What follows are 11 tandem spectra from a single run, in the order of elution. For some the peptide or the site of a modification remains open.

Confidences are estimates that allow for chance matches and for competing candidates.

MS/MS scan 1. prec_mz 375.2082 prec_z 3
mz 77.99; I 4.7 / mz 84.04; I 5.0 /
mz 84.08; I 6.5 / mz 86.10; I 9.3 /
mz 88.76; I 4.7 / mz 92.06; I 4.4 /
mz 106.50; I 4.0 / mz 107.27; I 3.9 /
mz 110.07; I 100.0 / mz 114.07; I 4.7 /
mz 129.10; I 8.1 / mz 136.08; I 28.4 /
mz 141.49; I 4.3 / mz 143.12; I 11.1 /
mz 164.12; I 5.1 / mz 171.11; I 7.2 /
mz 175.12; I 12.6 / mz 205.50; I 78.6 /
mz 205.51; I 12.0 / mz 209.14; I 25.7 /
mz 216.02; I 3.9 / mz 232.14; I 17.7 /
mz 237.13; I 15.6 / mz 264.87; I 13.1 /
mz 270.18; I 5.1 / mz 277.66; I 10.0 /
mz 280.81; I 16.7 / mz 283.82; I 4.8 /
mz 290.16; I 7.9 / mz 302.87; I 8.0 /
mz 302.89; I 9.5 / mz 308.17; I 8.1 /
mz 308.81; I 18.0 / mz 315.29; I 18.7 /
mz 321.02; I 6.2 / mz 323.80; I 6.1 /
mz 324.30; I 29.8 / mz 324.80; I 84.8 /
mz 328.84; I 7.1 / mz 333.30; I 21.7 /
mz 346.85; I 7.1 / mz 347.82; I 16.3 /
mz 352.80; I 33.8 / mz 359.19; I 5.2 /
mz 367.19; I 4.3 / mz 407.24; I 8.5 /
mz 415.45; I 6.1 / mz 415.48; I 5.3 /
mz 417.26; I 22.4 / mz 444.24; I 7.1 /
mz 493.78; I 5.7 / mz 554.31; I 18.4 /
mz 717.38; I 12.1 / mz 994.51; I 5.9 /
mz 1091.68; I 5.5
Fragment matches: 175.12 -> y1 | 232.14 -> y2 | 417.26 -> y3 | 554.31 -> y4 | 277.66 -> y4^2 | 717.38 -> y5 | 359.19 -> y5^2 | 444.24 -> y7^2 | 493.78 -> y8^2 | 237.13 -> b2 | 308.17 -> b3 | 407.24 -> b4 | 290.16 -> b3-H2O | 209.14 -> a2 | 270.18 -> internal VAV | 110.07 -> imm(H) | 136.08 -> imm(Y)
Putative peptide: HVAVYHK[+57.0215]GR
ID confidence: 0.75
Neutral mass: 1122.603 Da

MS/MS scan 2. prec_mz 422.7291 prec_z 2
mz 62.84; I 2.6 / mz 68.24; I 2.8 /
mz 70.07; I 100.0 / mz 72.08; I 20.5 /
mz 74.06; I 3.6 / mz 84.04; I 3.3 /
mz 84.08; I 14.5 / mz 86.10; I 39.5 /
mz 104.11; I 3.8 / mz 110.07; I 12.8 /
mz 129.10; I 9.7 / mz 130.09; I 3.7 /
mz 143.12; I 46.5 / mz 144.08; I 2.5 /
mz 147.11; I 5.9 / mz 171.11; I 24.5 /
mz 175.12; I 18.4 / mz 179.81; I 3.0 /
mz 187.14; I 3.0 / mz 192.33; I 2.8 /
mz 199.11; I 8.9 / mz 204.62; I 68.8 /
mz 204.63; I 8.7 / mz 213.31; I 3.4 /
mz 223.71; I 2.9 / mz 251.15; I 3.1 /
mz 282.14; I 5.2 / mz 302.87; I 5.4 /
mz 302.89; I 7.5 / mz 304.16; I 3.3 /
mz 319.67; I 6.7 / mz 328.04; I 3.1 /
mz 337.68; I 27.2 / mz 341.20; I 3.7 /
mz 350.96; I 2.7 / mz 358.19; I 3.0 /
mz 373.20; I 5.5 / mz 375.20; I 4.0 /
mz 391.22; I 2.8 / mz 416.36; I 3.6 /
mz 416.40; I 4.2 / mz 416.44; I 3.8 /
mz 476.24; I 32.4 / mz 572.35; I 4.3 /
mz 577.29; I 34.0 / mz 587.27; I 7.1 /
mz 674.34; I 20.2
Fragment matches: 175.12 -> y1 | 304.16 -> y2 | 375.20 -> y3 | 476.24 -> y4 | 577.29 -> y5 | 674.34 -> y6 | 337.68 -> y6^2 | 171.11 -> b2 | 143.12 -> a2 | 199.11 -> internal PT | 70.07 -> imm(P) | 74.06 -> imm(T) | 86.10 -> imm(L/I)
Putative peptide: GLPTTAQ[+0.9840]R
ID confidence: 0.99
Elemental formula: C35H61N11O13; Calculated mass: 843.4450 Da; Backbone bonds with an ion: 6 of 7; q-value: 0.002; Species: Mus musculus; Neutral mass: 843.444 Da

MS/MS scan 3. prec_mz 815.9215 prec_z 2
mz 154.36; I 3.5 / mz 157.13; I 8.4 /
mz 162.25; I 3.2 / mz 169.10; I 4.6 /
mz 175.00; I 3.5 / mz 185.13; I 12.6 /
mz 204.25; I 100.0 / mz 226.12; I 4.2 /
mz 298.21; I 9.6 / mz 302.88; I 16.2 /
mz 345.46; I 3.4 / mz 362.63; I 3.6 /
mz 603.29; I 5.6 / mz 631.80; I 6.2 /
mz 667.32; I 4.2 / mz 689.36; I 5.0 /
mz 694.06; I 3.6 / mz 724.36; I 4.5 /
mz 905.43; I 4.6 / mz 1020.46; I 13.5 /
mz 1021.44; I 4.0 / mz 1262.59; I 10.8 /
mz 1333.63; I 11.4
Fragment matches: 689.36 -> y6 | 905.43 -> y8 | 1020.46 -> y9 | 603.29 -> y10^2 | 1262.59 -> y11 | 631.80 -> y11^2 | 1333.63 -> y12 | 667.32 -> y12^2 | 185.13 -> b2 | 298.21 -> b3 | 157.13 -> a2
Putative peptide: ALLAGK[+57.0215]DSETGENIR
ID confidence: 0.75
Neutral mass: 1629.828 Da

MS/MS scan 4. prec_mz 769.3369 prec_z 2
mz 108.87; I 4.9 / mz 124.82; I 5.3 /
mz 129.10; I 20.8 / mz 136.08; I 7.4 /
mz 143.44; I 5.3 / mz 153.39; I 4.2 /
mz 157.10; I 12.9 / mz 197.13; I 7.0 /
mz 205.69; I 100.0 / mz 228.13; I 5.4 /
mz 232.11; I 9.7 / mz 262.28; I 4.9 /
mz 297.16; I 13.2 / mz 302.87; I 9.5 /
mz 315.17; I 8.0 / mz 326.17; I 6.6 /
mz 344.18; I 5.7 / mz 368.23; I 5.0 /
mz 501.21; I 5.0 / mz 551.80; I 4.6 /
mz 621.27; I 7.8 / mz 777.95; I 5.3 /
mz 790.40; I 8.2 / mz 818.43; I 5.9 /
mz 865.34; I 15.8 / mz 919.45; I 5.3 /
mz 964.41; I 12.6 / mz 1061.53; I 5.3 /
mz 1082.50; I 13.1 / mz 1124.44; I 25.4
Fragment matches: 621.27 -> y4 | 865.34 -> y6 | 964.41 -> y7 | 1124.44 -> y8 | 157.10 -> b2 | 228.13 -> b3 | 315.17 -> b4 | 297.16 -> b4-H2O | 129.10 -> a2
Putative peptide: GVASVC[+57.0215]VEDW[+31.9898]NNR
ID confidence: 0.85
Elemental formula: C62H96N20O24S; Calculated mass: 1536.6627 Da; Backbone bonds with an ion: 7 of 12; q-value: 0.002; Species: Mus musculus; Neutral mass: 1536.659 Da

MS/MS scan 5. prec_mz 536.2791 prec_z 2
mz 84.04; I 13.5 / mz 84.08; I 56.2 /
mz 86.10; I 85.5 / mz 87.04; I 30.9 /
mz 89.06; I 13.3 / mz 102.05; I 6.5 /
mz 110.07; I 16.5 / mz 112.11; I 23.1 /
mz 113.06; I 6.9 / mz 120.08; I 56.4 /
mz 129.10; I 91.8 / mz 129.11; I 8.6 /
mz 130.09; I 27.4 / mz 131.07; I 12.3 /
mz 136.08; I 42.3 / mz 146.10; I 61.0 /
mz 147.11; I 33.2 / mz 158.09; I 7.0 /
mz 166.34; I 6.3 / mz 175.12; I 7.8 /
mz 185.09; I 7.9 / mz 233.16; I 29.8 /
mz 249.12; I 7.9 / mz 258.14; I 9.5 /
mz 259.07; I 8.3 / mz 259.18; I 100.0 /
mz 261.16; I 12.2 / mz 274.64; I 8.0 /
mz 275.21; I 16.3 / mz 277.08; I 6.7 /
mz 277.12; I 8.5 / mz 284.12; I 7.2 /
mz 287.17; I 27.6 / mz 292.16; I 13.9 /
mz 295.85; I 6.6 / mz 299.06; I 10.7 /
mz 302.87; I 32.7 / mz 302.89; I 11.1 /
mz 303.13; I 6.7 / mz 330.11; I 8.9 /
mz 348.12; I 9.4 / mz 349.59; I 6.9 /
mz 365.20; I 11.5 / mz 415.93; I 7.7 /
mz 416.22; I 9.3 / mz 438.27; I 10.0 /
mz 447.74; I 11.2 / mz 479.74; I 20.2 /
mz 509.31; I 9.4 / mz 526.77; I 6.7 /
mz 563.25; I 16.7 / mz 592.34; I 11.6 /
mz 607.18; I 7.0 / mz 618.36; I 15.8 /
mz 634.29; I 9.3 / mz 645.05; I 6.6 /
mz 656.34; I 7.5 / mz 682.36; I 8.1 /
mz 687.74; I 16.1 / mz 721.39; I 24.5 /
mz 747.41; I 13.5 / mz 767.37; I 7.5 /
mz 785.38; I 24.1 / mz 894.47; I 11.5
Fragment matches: 147.11 -> y1 | 275.21 -> y2 | 438.27 -> y3 | 509.31 -> y4 | 656.34 -> y5 | 785.38 -> y6 | 287.17 -> b2 | 416.22 -> b3 | 563.25 -> b4 | 634.29 -> b5 | 129.10 -> y1-H2O | 130.09 -> y1-NH3 | 592.34 -> y5-CH4SO | 721.39 -> y6-CH4SO | 767.37 -> y6-H2O | 112.11 -> a1 | 259.18 -> a2 | 249.12 -> internal FE-CO | 259.07 -> internal EM[+15.9949]-H2O | 277.08 -> internal EM[+15.9949] | 277.12 -> internal FE | 292.16 -> internal YK | 330.11 -> internal EM[+15.9949]A-H2O | 348.12 -> internal EM[+15.9949]A | 84.04 -> imm(E-H2O) | 84.08 -> imm(K-NH3) | 86.10 -> imm(L/I) | 102.05 -> imm(E) | 120.08 -> imm(F) | 136.08 -> imm(Y)
Putative peptide: [+26.0157]-LFEM[+15.9949]AYKK
ID confidence: 0.70
Neutral mass: 1070.544 Da

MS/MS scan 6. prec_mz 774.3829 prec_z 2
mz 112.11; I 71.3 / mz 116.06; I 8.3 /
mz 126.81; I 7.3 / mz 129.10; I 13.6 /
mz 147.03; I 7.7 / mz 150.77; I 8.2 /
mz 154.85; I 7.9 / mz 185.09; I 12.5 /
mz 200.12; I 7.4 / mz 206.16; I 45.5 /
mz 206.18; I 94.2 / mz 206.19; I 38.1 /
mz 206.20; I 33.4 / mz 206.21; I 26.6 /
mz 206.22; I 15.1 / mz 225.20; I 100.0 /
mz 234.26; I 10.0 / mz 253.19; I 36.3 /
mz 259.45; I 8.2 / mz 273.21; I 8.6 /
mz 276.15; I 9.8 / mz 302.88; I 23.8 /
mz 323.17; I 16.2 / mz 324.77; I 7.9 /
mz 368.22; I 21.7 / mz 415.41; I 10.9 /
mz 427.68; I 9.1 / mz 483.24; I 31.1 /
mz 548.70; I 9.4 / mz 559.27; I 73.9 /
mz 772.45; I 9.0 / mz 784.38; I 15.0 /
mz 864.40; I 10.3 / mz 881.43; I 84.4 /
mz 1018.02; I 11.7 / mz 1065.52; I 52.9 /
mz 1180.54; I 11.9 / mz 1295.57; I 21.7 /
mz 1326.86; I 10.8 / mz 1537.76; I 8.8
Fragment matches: 276.15 -> y2 | 559.27 -> y5 | 784.38 -> y7 | 881.43 -> y8 | 1065.52 -> y10 | 1180.54 -> y11 | 1295.57 -> y12 | 253.19 -> b2 | 368.22 -> b3 | 483.24 -> b4 | 129.10 -> y1-H2O | 864.40 -> y8-NH3 | 112.11 -> a1 | 225.20 -> a2 | 185.09 -> internal PS | 323.17 -> internal PPQ
Putative peptide: [+26.0157]-ILDDPSPPQPGEEK
ID confidence: 0.80
Neutral mass: 1546.751 Da

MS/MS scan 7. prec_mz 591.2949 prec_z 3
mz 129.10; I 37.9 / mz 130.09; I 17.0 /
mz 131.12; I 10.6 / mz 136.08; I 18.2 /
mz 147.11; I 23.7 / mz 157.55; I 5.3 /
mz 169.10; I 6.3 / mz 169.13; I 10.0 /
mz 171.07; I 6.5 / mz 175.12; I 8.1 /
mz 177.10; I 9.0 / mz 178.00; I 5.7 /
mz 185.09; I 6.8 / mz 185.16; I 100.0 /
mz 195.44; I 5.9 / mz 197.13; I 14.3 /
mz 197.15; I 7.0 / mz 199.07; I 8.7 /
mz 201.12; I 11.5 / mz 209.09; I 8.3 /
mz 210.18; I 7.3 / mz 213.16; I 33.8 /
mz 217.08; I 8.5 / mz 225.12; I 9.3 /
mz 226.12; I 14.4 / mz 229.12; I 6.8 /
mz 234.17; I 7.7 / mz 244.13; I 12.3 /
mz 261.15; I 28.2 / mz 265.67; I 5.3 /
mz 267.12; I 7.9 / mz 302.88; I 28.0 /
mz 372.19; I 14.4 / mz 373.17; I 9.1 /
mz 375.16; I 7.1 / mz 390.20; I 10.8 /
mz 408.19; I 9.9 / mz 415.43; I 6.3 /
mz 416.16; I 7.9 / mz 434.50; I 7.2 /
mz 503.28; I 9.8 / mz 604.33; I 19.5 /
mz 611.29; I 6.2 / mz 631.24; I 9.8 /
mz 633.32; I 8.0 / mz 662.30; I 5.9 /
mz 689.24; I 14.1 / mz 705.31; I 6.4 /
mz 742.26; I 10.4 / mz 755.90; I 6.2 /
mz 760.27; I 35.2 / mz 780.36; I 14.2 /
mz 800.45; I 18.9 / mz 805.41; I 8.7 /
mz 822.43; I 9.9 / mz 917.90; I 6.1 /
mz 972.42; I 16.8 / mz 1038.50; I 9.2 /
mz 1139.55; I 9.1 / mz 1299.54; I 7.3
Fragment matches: 147.11 -> y1 | 261.15 -> y2 | 390.20 -> y3 | 503.28 -> y4 | 604.33 -> y5 | 800.45 -> y7 | 1038.50 -> y9 | 1139.55 -> y10 | 780.36 -> y14^2 | 213.16 -> b2 | 633.32 -> b6 | 972.42 -> b9 | 129.10 -> y1-H2O | 130.09 -> y1-NH3 | 244.13 -> y2-NH3 | 372.19 -> y3-H2O | 373.17 -> y3-NH3 | 185.16 -> a2 | 169.13 -> internal PV-CO | 197.13 -> internal PV | 199.07 -> internal ES-H2O | 201.12 -> internal VT | 217.08 -> internal ES | 229.12 -> internal VE
Putative peptide: LVESGFTTDPVTIENK plus a sodium ion in place of a proton (+21.982 Da), site not determined
ID confidence: 0.90
Species: Mus musculus; Neutral mass: 1770.863 Da

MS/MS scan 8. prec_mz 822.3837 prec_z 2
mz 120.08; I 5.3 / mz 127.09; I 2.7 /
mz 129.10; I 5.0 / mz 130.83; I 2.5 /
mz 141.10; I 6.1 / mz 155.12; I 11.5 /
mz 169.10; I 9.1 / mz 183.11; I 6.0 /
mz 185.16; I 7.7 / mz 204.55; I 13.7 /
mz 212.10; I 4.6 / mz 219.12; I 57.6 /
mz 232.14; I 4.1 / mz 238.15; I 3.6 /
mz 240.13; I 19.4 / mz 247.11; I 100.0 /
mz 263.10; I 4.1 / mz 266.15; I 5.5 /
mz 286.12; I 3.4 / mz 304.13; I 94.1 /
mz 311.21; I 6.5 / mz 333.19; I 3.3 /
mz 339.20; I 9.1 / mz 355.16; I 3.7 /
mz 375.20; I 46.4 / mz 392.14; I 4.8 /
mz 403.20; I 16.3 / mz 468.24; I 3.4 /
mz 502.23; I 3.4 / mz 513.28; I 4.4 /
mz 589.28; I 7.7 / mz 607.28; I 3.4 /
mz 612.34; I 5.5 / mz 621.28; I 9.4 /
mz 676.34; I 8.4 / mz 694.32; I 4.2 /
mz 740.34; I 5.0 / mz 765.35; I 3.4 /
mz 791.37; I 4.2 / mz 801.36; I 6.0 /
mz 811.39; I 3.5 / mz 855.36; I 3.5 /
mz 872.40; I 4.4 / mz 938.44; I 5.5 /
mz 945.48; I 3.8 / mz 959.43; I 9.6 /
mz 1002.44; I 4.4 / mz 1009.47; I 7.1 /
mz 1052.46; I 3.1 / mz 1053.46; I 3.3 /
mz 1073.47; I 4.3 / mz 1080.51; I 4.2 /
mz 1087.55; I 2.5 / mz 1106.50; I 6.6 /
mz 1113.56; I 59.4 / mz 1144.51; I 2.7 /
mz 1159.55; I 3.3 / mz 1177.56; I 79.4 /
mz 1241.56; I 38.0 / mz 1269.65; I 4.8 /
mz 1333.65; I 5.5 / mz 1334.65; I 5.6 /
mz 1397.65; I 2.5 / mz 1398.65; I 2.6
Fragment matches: 232.14 -> y2 | 333.19 -> y3 | 740.34 -> y6 | 855.36 -> y7 | 1002.44 -> y8 | 1073.47 -> y9 | 1144.51 -> y10 | 1241.56 -> y11 | 621.28 -> y11^2 | 1397.65 -> y13 | 247.11 -> b2 | 304.13 -> b3 | 403.20 -> b4 | 183.11 -> b2-CH4SO | 240.13 -> b3-CH4SO | 286.12 -> b3-H2O | 339.20 -> b4-CH4SO | 219.12 -> a2 | 375.20 -> a4 | 141.10 -> internal PA-CO | 169.10 -> internal PA | 263.10 -> internal FD | 502.23 -> internal PAAFD | 120.08 -> imm(F) | 1398.65 -> y13 13C
Putative peptide: M[+15.9949]VGVPAAFDMM[+31.9898]LTGR
ID confidence: 0.45
Next best: M[+15.9949]VGVPAAFDM[+31.9898]MLTGR (prob. 0.40)
The fragments leave the site open.
Species: Mus musculus; Neutral mass: 1642.753 Da

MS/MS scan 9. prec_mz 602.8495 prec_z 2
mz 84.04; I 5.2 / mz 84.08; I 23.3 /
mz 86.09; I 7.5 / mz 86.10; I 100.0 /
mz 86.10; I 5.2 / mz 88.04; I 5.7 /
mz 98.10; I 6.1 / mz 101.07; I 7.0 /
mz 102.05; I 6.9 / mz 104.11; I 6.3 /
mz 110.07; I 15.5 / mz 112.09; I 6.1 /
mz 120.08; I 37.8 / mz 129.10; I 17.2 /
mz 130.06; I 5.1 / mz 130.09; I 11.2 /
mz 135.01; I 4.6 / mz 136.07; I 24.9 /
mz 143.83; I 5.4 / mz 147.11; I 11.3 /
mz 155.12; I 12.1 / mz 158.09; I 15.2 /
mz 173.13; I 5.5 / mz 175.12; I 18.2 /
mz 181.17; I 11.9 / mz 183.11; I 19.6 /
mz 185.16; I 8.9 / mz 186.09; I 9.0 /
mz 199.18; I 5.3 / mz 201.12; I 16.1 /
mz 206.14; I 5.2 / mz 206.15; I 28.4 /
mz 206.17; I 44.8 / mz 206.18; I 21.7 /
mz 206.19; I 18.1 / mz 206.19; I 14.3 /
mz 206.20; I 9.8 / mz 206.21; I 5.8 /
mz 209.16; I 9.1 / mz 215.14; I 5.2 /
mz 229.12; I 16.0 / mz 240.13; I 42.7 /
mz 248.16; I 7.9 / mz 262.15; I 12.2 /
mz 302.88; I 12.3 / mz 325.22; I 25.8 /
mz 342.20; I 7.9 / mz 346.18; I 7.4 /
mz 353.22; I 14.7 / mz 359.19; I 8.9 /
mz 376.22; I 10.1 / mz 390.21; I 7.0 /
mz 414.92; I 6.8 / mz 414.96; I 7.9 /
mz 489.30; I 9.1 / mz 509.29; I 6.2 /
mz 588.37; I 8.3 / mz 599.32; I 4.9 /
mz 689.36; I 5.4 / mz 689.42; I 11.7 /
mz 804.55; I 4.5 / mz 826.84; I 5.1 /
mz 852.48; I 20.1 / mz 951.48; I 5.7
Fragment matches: 147.11 -> y1 | 248.16 -> y2 | 376.22 -> y3 | 489.30 -> y4 | 588.37 -> y5 | 689.42 -> y6 | 852.48 -> y7 | 183.11 -> b2 | 240.13 -> b3 | 353.22 -> b4 | 129.10 -> y1-H2O | 130.09 -> y1-NH3 | 359.19 -> y3-NH3 | 599.32 -> b6-H2O | 98.10 -> a1 | 155.12 -> a2 | 325.22 -> a4 | 84.04 -> imm(Q-NH3) | 84.08 -> imm(K-NH3) | 86.10 -> imm(L/I) | 101.07 -> imm(Q) | 136.07 -> imm(Y)
Putative peptide: [+26.0157]-VGGIYTVLQTK
ID confidence: 0.90
Calculated mass: 1203.6863 Da; Backbone bonds with an ion: 9 of 10; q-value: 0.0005; Species: Mus musculus; Neutral mass: 1203.684 Da

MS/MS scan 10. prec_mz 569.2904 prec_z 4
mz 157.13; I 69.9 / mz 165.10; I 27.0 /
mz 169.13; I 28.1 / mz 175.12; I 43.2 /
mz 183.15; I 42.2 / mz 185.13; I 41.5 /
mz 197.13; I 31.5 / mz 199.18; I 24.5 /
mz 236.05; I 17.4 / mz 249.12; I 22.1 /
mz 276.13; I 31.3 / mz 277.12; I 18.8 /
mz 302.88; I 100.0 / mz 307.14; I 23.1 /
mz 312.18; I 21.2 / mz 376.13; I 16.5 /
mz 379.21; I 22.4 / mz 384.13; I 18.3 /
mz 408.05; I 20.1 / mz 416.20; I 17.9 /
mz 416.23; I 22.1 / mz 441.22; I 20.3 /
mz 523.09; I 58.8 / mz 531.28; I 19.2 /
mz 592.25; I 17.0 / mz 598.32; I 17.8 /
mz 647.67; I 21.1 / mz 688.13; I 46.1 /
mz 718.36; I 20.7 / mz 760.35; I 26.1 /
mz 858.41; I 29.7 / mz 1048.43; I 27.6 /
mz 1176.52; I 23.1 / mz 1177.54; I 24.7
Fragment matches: 175.12 -> y1 | 312.18 -> y2 | 441.22 -> y3 | 1048.43 -> y8 | 1176.52 -> y9 | 760.35 -> y12^2 | 858.41 -> y14^2 | 185.13 -> b2 | 157.13 -> a2
Putative peptide: ALVFQPVTELKDQ[+0.9840]TDFEHR
ID confidence: 0.80
Neutral mass: 2273.132 Da

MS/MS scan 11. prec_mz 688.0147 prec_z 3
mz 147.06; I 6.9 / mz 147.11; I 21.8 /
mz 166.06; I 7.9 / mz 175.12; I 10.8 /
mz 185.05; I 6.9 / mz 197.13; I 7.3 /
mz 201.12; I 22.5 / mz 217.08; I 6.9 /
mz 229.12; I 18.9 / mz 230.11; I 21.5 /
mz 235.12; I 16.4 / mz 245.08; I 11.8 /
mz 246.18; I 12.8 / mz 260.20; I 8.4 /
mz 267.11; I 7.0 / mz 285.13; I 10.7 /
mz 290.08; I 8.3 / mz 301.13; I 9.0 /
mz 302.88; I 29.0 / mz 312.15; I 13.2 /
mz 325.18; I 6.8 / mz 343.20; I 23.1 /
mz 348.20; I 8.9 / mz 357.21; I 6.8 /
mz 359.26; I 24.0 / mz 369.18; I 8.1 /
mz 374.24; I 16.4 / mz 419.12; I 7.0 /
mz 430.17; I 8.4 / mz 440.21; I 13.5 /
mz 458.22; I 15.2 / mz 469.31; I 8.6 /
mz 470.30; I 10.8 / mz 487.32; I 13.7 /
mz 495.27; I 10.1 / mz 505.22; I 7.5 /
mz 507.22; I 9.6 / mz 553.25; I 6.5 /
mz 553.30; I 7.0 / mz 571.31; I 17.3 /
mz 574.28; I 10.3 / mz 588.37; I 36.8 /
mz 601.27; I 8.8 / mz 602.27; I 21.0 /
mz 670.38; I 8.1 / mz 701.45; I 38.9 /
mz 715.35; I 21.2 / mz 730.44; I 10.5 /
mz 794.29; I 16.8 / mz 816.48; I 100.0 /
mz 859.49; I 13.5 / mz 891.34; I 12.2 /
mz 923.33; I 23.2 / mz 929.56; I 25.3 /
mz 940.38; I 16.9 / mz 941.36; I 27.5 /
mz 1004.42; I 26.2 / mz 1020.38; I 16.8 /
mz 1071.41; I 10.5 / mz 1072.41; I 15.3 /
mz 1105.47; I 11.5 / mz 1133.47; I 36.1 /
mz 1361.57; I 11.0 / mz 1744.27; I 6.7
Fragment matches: no ion series assigned
Putative peptide: unknown
Neutral mass: 2061.022 Da

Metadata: Taxonomy: Mus musculus. Conditions of this sample: treatment: anti-DBT antibody pull-down. The proteins had been digested by trypsin. How were the spectra acquired? On Q Exactive, using HCD.